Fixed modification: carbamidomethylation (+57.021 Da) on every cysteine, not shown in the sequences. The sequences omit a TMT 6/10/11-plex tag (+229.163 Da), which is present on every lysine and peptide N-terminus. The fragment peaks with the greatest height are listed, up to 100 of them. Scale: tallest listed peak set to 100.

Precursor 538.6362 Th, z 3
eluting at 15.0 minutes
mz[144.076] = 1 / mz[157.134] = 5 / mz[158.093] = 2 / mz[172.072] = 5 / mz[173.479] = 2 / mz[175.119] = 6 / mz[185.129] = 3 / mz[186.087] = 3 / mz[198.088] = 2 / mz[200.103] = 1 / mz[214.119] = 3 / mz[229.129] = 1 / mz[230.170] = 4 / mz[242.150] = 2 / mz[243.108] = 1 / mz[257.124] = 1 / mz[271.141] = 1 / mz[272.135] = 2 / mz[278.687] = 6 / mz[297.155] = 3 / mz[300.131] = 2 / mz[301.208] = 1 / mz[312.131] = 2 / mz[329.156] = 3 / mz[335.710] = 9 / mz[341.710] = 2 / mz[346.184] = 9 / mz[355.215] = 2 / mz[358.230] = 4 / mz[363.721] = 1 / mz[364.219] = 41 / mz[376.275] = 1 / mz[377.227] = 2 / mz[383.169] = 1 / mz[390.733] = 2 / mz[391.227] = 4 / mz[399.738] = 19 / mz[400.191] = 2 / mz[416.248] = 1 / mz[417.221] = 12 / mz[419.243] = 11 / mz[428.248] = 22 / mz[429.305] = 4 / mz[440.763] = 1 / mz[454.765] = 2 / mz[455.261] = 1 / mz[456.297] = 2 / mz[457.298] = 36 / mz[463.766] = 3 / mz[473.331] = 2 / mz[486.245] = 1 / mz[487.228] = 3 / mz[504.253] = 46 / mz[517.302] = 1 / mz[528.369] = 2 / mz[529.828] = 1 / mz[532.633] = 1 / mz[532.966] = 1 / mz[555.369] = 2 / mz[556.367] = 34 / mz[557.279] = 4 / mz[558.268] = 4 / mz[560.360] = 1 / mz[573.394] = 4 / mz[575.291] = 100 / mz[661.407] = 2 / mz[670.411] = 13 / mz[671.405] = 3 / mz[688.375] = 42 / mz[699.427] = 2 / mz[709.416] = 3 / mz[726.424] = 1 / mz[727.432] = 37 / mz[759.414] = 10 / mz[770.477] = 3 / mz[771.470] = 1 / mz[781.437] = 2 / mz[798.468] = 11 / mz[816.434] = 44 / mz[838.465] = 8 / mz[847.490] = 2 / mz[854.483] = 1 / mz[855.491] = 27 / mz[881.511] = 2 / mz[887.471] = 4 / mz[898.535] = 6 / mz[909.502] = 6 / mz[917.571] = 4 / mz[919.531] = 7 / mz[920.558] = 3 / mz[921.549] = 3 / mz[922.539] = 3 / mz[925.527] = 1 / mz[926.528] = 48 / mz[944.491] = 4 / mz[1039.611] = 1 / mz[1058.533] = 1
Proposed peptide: AGVVNGAGAIASAGNR
Reliability: 99%
Calculated mass: 1612.8848 Da
Matched intensity: 75%
Cleavages seen: 14 of 15
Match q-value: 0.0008
Neutral mass: 1612.887 Da
Order not fixed by the main ion series: G14-N15
Assignments: y1 (175.12) | y3 (346.18) | y4 (417.22) | y5 (504.25) | y6 (575.29) | y7 (688.38) | y8 (759.41) | y9 (816.43) | y10 (887.47) | y11 (944.49) | y12 (1058.53) | b1 (301.21) | b2 (358.23) | b3 (457.30) | b4 (556.37) | b5 (670.41) | b6 (727.43) | b7 (798.47) | b8 (855.49) | b9 (926.53) | b10 (1039.61) | y1-17 (158.09) | y2-17 (272.14) | y3-17 (329.16) | y4-17 (400.19) | y5-18 (486.25) | y5-17 (487.23) | y6-18 (557.28) | y6-17 (558.27) | b6-18 (709.42) | b7-17 (781.44) | b8-17 (838.47) | b9-17 (909.50) | a3 (429.31) | a4 (528.37) | a7 (770.48) | a9 (898.54) | precursor-18^3 (532.63) | precursor-17^3 (532.97) | int(NG-28) (144.08) | int(AI-28) (157.13) | int(NG) (172.07) | int(AI) (185.13) | int(GAG) (186.09) | int(AGA) (200.10) | int(VN) (214.12) | int(GAI) (242.15) | int(NGA) (243.11) | int(GAGA) (257.12) | int(VNG) (271.14) | int(NGAG) (300.13) | whole tag (230.17)

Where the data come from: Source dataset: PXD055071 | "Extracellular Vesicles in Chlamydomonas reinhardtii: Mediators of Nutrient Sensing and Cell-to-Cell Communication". Organism: Chlamydomonas reinhardtii. The sample: material: extracellular vesicles from culture medium. Proteins were proteolysed with trypsin. Instrument: Orbitrap Fusion; fragmentation: HCD.